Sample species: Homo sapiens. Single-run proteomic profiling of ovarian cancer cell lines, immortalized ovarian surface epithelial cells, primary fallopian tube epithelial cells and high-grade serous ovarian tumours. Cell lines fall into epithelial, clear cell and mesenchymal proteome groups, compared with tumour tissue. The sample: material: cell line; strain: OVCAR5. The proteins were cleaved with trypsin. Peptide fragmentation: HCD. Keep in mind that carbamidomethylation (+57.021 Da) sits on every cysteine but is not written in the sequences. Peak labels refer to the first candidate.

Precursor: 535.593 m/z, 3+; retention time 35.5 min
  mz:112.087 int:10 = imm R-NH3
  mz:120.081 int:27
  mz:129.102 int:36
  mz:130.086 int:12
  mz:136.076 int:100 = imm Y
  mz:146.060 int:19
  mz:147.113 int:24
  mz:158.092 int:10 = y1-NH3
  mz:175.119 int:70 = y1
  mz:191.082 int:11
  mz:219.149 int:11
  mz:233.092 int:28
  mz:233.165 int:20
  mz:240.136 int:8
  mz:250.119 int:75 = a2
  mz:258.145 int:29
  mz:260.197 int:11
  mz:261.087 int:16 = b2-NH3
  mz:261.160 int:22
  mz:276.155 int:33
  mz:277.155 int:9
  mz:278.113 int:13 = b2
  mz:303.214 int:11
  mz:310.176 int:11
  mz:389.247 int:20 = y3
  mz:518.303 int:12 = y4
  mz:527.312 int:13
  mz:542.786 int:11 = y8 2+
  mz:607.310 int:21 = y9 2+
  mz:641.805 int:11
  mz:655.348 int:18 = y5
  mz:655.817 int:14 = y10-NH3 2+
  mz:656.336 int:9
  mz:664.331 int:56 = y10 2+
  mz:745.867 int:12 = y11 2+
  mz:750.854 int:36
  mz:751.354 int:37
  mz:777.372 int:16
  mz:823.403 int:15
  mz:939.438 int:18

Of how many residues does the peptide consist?
Peptide length = 12 residues.

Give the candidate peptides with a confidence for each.
1. NYNECIRHETIR | 0.99

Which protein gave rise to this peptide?
Ubiquitin-conjugating enzyme E2 Z (UBE2Z, Q9H832), residues 239 to 250.